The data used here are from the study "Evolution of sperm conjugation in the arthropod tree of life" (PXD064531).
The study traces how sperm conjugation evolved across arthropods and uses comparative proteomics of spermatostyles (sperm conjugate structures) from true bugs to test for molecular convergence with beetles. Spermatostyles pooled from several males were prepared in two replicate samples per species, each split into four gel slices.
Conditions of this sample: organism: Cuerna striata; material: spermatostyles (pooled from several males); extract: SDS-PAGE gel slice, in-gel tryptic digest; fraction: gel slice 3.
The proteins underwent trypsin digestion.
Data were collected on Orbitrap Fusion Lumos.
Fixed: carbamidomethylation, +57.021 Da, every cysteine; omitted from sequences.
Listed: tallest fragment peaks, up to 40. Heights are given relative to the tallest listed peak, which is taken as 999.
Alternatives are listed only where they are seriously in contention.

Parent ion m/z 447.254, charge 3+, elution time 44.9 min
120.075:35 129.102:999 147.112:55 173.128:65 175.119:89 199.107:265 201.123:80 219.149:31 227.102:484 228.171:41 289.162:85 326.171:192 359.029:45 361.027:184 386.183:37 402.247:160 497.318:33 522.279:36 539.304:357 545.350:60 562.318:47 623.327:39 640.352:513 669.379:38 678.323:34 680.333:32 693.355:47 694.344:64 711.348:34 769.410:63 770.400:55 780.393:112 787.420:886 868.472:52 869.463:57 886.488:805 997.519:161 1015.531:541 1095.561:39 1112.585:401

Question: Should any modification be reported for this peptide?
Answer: The answer is no.

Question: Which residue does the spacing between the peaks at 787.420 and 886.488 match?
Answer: The gap comes to 99.068. The residue that fits is valine (V), residue mass 99.068.

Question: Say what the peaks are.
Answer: 175.119 is y1 | 199.107 is internal PE-CO | 227.102 is internal PE | 228.171 is b2 | 289.162 is y2 | 326.171 is internal PEV | 386.183 is internal FTH | 402.247 is y3 | 522.279 is y4-NH3 | 539.304 is y4 | 623.327 is y5-NH3 | 640.352 is y5 | 711.348 is internal PEVFTH | 769.410 is y6-H2O | 770.400 is y6-NH3 | 787.420 is y6 | 868.472 is y7-H2O | 869.463 is y7-NH3 | 886.488 is y7 | 997.519 is y8-H2O | 1015.531 is y8 | 1095.561 is y9-NH3 | 1112.585 is y9

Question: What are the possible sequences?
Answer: VKPEVFTHINR
Posterior probability: 0.99

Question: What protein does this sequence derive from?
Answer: Uncharacterized protein (g.15095, A0A1B6FW22, Cuerna arida), residues 320 to 330.

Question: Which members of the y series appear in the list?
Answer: y1, y2, y3, y4, y5, y6, y7, y8 and y9.

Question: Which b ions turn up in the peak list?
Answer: b2.

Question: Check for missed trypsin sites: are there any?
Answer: Missed sites: 0.